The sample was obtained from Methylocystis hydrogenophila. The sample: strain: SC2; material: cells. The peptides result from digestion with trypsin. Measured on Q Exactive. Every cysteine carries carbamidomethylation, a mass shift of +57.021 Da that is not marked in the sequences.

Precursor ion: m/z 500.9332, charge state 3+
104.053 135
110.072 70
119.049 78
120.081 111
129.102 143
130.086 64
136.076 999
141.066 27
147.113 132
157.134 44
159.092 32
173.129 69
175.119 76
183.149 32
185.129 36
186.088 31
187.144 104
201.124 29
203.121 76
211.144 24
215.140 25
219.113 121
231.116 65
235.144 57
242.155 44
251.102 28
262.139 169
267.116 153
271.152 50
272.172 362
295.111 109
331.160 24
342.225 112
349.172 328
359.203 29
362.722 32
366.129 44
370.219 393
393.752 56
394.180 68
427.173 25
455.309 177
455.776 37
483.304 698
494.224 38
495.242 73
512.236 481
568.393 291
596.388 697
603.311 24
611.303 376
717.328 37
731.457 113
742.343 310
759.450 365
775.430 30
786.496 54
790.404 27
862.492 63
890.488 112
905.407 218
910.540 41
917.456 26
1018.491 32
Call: RNVLIYMVYSDK
Confidence: 0.99
Modifications: none | Chemical formula: C68H109N17O19S | Calculated monoisotopic mass: 1499.7806 Da | Share of listed intensity explained: 80% | Bonds covered: 10 of 11 | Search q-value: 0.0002 | Residues whose order the peaks leave open: R1-N2
Fragment annotation: 104.053 (M immonium); 129.102 (y1-H2O); 130.086 (y1-NH3); 136.076 (Y immonium); 147.113 (y1); 203.121 (int(MV-CO)); 231.116 (int(MV)); 242.155 (b4 2+); 251.102 (int(YS)); 262.139 (y2); 267.116 (int(YM-CO)); 271.152 (b2); 295.111 (int(YM)); 331.160 (y3-H2O); 342.225 (a3); 349.172 (y3); 366.129 (int(YSD)); 370.219 (b3); 394.180 (int(YMV)); 455.309 (a4); 483.304 (b4); 494.224 (y4-H2O); 512.236 (y4); 568.393 (a5); 596.388 (b5); 611.303 (y5); 731.457 (a6); 742.343 (y6); 759.450 (b6); 862.492 (a7); 890.488 (b7); 905.407 (y7); 1018.491 (y8)